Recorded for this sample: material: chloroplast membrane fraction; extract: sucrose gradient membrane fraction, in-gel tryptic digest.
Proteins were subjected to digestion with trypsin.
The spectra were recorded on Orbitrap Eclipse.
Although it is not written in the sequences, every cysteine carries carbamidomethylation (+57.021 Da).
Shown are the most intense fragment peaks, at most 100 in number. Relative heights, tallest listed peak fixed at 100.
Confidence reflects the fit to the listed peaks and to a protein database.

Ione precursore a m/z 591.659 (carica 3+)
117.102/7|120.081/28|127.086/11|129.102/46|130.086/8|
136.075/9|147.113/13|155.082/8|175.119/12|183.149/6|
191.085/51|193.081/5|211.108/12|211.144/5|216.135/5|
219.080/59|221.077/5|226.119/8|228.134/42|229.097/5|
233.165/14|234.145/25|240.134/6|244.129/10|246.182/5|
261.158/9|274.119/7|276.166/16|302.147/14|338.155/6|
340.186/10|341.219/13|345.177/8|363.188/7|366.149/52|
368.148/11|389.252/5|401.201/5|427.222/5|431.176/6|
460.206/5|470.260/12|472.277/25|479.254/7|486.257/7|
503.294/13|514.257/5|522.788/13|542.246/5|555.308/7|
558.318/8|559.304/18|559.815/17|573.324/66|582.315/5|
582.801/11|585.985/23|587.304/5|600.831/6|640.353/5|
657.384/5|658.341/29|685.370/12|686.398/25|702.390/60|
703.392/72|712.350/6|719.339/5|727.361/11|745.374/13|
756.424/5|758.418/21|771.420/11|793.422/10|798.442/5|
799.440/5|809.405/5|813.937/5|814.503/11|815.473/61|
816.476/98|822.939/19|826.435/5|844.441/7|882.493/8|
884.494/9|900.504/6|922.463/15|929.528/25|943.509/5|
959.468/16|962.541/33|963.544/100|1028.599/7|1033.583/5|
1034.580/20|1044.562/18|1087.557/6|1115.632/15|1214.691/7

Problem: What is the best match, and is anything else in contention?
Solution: KESDVVSVDKLPLESK
Reliability: 99%

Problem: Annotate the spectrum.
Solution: 147.113 y1 | 234.145 y2 | 363.188 y3 | 573.324 y5 | 814.503 y7 | 929.528 y8 | 1028.599 y9 | 1115.632 y10 | 558.318 y10^2+ | 1214.691 y11 | 657.384 y12^2+ | 758.418 y14^2+ | 822.939 y15^2+ | 345.177 b3 | 460.206 b4 | 658.341 b6 | 745.374 b7 | 844.441 b8 | 959.468 b9 | 1087.557 b10 | 600.831 b11^2+ | 813.937 b15^2+ | 129.102 y1-18 | 130.086 y1-17 | 216.135 y2-18 | 240.134 b2-18 | 542.246 b5-17 | 727.361 b7-18 | 826.435 b8-18 | 640.353 b12-18^2+ | 585.985 prec-17^3+ | 340.186 int PLE | 401.201 int SDVV | 427.222 int PLES | 431.176 int ESDV
Apparently also in the isolation window: M(ox)AFLQANITR (2+), giving 175.119 y1 | 219.080 b2 | 276.166 y2 | 366.149 b3 | 389.252 y3 | 503.294 y4 | 702.390 y6 | 815.473 y7 | 962.541 y8 | 1033.583 y9